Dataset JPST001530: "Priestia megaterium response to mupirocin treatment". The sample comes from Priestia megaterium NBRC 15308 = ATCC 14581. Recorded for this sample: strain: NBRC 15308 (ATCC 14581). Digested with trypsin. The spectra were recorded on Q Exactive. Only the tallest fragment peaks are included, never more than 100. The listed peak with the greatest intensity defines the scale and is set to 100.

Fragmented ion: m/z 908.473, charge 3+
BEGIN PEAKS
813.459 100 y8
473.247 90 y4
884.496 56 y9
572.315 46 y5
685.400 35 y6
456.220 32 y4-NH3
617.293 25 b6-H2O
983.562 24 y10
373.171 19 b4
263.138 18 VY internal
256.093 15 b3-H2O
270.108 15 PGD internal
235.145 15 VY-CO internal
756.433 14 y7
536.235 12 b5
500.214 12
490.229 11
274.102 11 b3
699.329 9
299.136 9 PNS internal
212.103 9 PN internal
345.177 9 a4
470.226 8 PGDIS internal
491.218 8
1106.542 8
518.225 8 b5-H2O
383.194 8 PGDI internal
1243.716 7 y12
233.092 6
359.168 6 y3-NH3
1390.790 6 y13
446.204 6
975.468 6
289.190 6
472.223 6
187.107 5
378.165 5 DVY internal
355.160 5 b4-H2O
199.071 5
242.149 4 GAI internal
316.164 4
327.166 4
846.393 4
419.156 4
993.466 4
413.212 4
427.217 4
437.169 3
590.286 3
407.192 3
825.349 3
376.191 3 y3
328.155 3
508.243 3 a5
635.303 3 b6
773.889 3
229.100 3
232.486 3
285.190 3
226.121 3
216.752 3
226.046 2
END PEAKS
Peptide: GTDVYVPGDISSAAFFLVAGAIVPNSR
Match confidence: very high
PTMs: none | Chemical formula: C124H191N31O38 | Theoretical neutral mass: 2722.3966 Da | Cleavages seen: 14 of 26 | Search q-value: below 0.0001 | Observed mass: 2722.397 Da